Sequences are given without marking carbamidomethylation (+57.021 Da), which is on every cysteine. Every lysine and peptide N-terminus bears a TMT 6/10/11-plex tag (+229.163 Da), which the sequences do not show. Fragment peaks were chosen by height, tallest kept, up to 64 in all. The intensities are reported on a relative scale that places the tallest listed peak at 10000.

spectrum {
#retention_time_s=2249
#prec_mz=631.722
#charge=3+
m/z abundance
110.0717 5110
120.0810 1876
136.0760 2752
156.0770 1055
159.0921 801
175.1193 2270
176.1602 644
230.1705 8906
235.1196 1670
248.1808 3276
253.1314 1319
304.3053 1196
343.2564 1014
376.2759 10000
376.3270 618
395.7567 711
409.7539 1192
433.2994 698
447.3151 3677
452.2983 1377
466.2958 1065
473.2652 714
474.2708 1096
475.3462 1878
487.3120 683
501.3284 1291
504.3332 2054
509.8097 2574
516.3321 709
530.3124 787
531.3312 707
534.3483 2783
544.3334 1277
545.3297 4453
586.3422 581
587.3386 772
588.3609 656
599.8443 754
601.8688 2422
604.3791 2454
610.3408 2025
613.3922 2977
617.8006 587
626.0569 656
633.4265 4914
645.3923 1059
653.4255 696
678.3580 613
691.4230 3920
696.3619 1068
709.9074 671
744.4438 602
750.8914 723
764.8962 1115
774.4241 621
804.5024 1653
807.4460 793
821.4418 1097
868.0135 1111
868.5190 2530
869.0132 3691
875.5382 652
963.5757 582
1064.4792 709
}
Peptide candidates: {"KACLSALSEVK": 0.99}
Mods: only the fixed ones
Molecular formula: C75[13C]12H152N17[15N]3O23S
Explained intensity: 37%
Bond coverage: 8 of 10
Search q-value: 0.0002
Annotated peaks:
376.2759: y1+
475.3462: y2+
604.3791: y3+
691.4230: y4+
804.5024: y5+
875.5382: y6+
409.7539: b3++
466.2958: b4++
509.8097: b5++
545.3297: b6++
601.8688: b7++
645.3923: b8++
709.9074: b9++
230.1705: whole tag

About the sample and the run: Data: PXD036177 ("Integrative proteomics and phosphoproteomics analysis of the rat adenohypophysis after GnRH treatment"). The sample material stems from Rattus norvegicus. Sample conditions: material: adenohypophysis; multiplexed conditions: negative control and GnRH (gonadorelin) treated. Protease for the digest: trypsin. MS instrument: Q Exactive HF | fragmentation: HCD.